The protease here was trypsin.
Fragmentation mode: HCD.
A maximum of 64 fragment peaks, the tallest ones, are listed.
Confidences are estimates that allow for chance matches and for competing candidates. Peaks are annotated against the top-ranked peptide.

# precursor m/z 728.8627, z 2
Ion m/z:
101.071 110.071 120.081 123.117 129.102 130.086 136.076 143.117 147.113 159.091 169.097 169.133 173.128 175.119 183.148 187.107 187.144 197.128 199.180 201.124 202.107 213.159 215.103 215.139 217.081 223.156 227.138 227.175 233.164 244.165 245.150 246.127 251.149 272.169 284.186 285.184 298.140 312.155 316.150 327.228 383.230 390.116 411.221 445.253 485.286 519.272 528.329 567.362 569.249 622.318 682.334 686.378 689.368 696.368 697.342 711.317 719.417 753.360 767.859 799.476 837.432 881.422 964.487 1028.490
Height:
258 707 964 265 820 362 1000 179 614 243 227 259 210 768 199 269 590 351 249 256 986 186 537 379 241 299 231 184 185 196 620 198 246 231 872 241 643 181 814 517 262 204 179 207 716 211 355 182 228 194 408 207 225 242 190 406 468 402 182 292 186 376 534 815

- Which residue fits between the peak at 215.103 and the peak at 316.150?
  The separation is 101.047, consistent with threonine (T) at residue mass 101.048.

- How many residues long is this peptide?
  The peptide has 12 residues.

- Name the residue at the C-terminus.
  K = lysine.

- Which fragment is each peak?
  101.071 [imm(Q)]; 120.081 [imm(F)]; 129.102 [y1-H2O]; 130.086 [y1-NH3]; 147.113 [y1]; 187.107 [a2]; 215.103 [b2]; 298.140 [b3-H2O]; 316.150 [b3]; 411.221 [b4-H2O]; 622.318 [y5]; 689.368 [y6-CH4SO]; 753.360 [y6]; 881.422 [y7]; 964.487 [y8-CH4SO]; 1028.490 [y8]

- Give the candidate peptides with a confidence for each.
  VDTIFQMM(ox)NTLK (90%) or VDTIFQM(ox)MNTLK (5%)